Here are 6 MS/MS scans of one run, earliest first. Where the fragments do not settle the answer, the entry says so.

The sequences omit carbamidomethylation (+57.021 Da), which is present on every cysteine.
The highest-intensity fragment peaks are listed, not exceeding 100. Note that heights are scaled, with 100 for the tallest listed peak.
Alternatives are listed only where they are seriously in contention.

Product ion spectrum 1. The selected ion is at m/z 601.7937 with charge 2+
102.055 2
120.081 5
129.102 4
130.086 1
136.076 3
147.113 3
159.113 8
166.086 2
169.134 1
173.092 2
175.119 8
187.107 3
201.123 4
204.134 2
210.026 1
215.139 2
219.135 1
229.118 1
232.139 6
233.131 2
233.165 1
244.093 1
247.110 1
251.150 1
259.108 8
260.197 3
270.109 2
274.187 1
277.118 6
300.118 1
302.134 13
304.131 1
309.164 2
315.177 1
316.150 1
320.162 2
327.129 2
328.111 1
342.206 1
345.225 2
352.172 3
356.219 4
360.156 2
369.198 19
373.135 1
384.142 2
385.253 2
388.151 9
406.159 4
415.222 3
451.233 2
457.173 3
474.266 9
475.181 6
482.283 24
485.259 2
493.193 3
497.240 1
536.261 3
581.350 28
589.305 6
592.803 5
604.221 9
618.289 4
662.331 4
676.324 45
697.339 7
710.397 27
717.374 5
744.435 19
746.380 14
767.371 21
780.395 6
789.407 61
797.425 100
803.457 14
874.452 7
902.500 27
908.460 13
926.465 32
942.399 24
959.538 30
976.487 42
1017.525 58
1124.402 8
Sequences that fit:
1. [Formyl]-FTESEVIHGR, highly likely
Error: +0.1 ppm; Cleavages seen: 8 of 9; Precursor neutral mass: 1201.573 Da; Order not shown by the fragments: F1-T2
Fragment matches:
* 102.055 = imm(E)
* 120.081 = imm(F)
* 175.119 = y_1
* 232.139 = y_2
* 259.108 = b_2-H2O
* 277.118 = b_2
* 316.150 = int SEV
* 352.172 = y_3-NH3
* 369.198 = y_3
* 388.151 = b_3-H2O
* 406.159 = b_3
* 475.181 = b_4-H2O
* 482.283 = y_4
* 493.193 = b_4
* 581.350 = y_5
* 604.221 = b_5-H2O
* 710.397 = y_6
* 780.395 = y_7-NH3
* 797.425 = y_7
* 908.460 = y_8-H2O
* 926.465 = y_8

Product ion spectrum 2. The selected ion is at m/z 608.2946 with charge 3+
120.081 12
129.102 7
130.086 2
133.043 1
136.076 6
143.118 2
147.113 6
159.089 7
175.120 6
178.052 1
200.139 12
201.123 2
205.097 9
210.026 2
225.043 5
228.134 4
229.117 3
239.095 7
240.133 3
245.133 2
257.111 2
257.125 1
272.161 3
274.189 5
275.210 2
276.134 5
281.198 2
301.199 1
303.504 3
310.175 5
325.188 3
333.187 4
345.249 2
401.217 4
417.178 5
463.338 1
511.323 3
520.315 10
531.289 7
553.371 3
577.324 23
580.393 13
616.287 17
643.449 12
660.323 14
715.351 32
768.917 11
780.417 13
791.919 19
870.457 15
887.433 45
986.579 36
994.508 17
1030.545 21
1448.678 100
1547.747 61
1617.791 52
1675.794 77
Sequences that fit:
1. FGAVEDAFVATD[Dehydrated]RETGR, more likely than not
2. FGAVEDAFVATDRE[Dehydrated]TGR, less likely
3. FGAVEDAFVAT[Dehydrated]DRETGR, less likely
Localization is not certain.
Species: Chlamydomonas reinhardtii; Precursor neutral mass: 1821.862 Da
Fragment matches (best match):
* 120.081 = imm(F)
* 175.120 = y_1
* 201.123 = int VE-CO
* 205.097 = b_2
* 228.134 = int GAV
* 229.117 = int VE
* 272.161 = int VAT
* 276.134 = b_3
* 333.187 = y_3
* 660.323 = y_12++
* 715.351 = y_6
* 887.433 = y_8
* 1448.678 = y_13
* 1547.747 = y_14
* 1675.794 = y_16

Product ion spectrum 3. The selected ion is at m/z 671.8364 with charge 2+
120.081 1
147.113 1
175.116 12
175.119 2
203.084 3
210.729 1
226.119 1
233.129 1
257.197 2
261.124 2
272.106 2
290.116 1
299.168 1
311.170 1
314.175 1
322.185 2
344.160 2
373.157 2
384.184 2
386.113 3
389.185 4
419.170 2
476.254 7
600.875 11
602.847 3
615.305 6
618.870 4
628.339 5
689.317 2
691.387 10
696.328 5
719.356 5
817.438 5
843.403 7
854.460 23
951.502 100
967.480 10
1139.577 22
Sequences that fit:
1. MASTPYQLQFR with an M+1 precursor, almost certain
Cleavages seen: 6 of 10; Species: Chlamydomonas reinhardtii; Precursor neutral mass: 1341.658 Da (M+1 peak); Order not shown by the fragments: M1-A2, P5-Y6, Q7-Q9
Fragment matches:
* 120.081 = imm(F)
* 175.119 = y_1
* 203.084 = b_2
* 233.129 = int PY-CO
* 261.124 = int PY
* 272.106 = b_3-H2O
* 290.116 = b_3
* 322.185 = y_2
* 373.157 = b_4-H2O
* 476.254 = y_7++
* 691.387 = y_5
* 951.502 = y_7
* 1139.577 = y_9

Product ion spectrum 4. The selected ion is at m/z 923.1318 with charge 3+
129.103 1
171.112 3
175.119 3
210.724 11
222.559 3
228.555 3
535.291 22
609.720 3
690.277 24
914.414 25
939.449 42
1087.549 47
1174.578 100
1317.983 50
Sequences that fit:
1. AVLSPDGGGGAGVLGGAGAGASGGGGGAALTAAER with an M+1 precursor, about even
Precursor neutral mass: 2766.374 Da (M+1 peak)
Fragment matches:
* 171.112 = b_2
* 175.119 = y_1
* 939.449 = b_12
* 1087.549 = y_13
* 1174.578 = y_14

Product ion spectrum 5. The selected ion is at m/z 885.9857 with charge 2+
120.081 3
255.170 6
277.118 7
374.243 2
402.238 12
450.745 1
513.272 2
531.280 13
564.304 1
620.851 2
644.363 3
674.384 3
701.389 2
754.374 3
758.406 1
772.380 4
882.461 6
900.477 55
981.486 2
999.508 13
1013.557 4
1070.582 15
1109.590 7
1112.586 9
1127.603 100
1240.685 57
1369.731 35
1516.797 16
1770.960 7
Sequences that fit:
1. [Formyl]-LLFELGGIPERELEK, highly likely
Error: +0.3 ppm; Cleavages seen: 8 of 14; Precursor neutral mass: 1769.957 Da; Order not shown by the fragments: L1-L2, P9-E10, R11-K15
Fragment matches:
* 120.081 = imm(F)
* 255.170 = b_2
* 277.118 = int FE
* 374.243 = a_3
* 402.238 = b_3
* 450.745 = y_7++
* 513.272 = b_4-H2O
* 531.280 = b_4
* 564.304 = y_10++
* 620.851 = y_11++
* 644.363 = b_5
* 674.384 = y_5
* 701.389 = b_6
* 754.374 = int PERELE
* 758.406 = b_7
* 882.461 = y_7-H2O
* 900.477 = y_7
* 1013.557 = y_8
* 1070.582 = y_9
* 1109.590 = y_10-H2O
* 1127.603 = y_10
* 1240.685 = y_11
* 1369.731 = y_12
* 1516.797 = y_13
* 1770.960 = precursor

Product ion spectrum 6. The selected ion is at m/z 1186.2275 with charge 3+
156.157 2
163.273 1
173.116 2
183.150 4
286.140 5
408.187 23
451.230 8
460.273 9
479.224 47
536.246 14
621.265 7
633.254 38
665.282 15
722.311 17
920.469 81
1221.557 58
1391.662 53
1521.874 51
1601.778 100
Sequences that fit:
1. VN[Ammonia-loss]GGPAGEGLDPLYPGESFDPLGLADDPDTFAELK, less likely
Precursor neutral mass: 3555.661 Da
Fragment matches:
* 286.140 = int GLD
* 408.187 = b_5
* 451.230 = a_6
* 460.273 = y_4
* 479.224 = b_6
* 536.246 = b_7
* 665.282 = b_8
* 722.311 = b_9
* 920.469 = y_8
* 1221.557 = y_11
* 1391.662 = y_13
* 1601.778 = y_15

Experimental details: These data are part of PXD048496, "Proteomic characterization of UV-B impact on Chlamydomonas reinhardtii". Material from Chlamydomonas reinhardtii was analysed. Recorded for this sample: material: cells, membrane-enriched pellet; treatment: UV-B; time: 16 h; medium: High Salt Medium. Protein cleavage by trypsin. Source instrument: Q Exactive HF.